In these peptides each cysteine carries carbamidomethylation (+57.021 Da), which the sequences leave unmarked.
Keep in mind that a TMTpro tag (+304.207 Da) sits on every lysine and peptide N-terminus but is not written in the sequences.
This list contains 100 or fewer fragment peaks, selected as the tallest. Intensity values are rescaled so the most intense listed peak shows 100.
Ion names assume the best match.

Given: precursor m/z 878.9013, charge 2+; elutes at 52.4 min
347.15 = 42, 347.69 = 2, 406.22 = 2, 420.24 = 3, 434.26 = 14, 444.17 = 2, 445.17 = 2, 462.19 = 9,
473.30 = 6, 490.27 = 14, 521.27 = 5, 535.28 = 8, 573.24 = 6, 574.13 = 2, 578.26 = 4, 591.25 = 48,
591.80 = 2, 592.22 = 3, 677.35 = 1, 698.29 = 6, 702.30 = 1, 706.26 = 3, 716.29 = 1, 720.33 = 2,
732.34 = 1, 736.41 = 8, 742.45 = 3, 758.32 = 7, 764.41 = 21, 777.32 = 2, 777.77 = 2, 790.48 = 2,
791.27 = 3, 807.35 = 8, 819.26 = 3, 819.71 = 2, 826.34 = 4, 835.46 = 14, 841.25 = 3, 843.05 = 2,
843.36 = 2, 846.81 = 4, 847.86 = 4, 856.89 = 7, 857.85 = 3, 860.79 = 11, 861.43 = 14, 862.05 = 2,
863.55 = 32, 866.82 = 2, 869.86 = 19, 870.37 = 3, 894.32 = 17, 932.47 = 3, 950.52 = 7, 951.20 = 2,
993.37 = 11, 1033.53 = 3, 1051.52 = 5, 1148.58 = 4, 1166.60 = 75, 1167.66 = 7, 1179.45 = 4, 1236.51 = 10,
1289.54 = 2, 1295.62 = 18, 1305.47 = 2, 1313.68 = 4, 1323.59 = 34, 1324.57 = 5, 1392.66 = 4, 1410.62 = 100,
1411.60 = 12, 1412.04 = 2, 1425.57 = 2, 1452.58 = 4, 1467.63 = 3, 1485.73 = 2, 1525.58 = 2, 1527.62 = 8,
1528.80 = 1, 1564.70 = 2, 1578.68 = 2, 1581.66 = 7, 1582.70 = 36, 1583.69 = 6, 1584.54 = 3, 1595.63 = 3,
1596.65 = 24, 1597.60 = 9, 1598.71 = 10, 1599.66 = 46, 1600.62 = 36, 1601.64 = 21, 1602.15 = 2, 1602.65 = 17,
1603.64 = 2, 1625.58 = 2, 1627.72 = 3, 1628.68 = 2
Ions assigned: y3 (347.15), b1 (434.26), y4 (462.19), b2 (521.27), y5-H2O (573.24), b3 (578.26), y5 (591.25), y6 (706.26), a4 (736.41), b4 (764.41), y7 (807.35), a5 (835.46), b5 (863.55), precursor-H2O++ (869.86), y8 (894.32), b6-H2O (932.47), b6 (950.52), y9 (993.37), b7-H2O (1033.53), b7 (1051.52), b8-H2O (1148.58), b8 (1166.60), b8 13C (1167.66), y10 (1179.45), y11 (1236.51), b9 (1295.62), y12 (1323.59), y12 13C (1324.57), b10-H2O (1392.66), b10 (1410.62), b10 13C (1411.60), b11 (1467.63), b12-H2O (1564.70), b12 (1582.70), b12 13C (1583.69)
Match: ESGWVSTDEDGDR (confident)
Mods: only the fixed ones
Elemental formula: C66[13C]7H110N18[15N]2O30
Calculated mass: 1755.7872 Da
Precursor error: +0.5 ppm
Explained intensity: 62%
Bonds covered: 12 of 12

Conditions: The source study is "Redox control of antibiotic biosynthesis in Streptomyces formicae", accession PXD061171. Sample species: Streptomyces formicae. Experimental condition: material: whole-cell biomass; medium: SFM agar; time: 5 days growth. The protease used was trypsin. Fragmentation was carried out by CID, with Orbitrap Eclipse as the instrument. Low-resolution MS/MS; allow 0.5 m/z on fragment masses.